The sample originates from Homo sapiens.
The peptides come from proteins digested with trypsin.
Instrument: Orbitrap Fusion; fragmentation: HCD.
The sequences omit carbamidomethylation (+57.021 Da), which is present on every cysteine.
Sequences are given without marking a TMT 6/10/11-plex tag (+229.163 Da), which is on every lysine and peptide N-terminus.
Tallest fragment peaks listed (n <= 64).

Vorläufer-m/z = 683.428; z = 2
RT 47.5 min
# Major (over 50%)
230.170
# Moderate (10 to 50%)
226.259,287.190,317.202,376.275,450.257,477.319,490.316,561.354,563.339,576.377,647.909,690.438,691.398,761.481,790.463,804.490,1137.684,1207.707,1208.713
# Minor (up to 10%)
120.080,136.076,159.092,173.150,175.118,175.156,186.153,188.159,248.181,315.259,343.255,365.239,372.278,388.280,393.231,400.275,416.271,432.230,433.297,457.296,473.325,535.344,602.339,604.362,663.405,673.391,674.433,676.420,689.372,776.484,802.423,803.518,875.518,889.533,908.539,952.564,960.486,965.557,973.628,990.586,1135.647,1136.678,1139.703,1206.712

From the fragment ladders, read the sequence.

Neutral mass 1364.841 Da (precursor m/z 683.428, 2+).

y fragments, read from the C-terminus, starting with one water and one proton (19.018):
y1 376.275: +357.257 = K(+229.16)
y2 477.319: +101.044 = T
y4 690.438: +213.119 = a gap (could be G + R, or N + V, in either order)
y5 803.518: +113.080 = L/I
y7 973.628: +170.110 = a gap (could be A + V, or G + L/I, in either order)
Mass difference, last y ion to MH+: 392.22 = Y with the terminal +229.16

In the b series, reading runs from the N-terminus and begins at a proton (1.007):
b1 393.231: +392.224 = Y with the terminal +229.16
b2 450.257: +57.026 = G
b3 563.339: +113.082 = L/I
b4 676.420: +113.081 = L/I
b5 790.463: +114.043 = N
b6 889.533: +99.070 = V
b7 990.586: +101.053 = T
MH+ less water exceeds the last b ion by 357.25, corresponding to K(+229.16)

The peptide comes out as YGLLNVTK, calculated mass 1364.843 Da. The steps do not tell L from I, so the letters chosen there are not shown by the ladders.

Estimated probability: 0.99
Peak identities: 376.275 [y1], 477.319 [y2], 690.438 [y4], 803.518 [y5], 973.628 [y7], 393.231 [b1], 450.257 [b2], 563.339 [b3], 676.420 [b4], 790.463 [b5], 889.533 [b6], 990.586 [b7], 365.239 [a1], 535.344 [a3], 674.433 [prec-18^2], 136.076 [immonium Y], 230.170 [intact tag]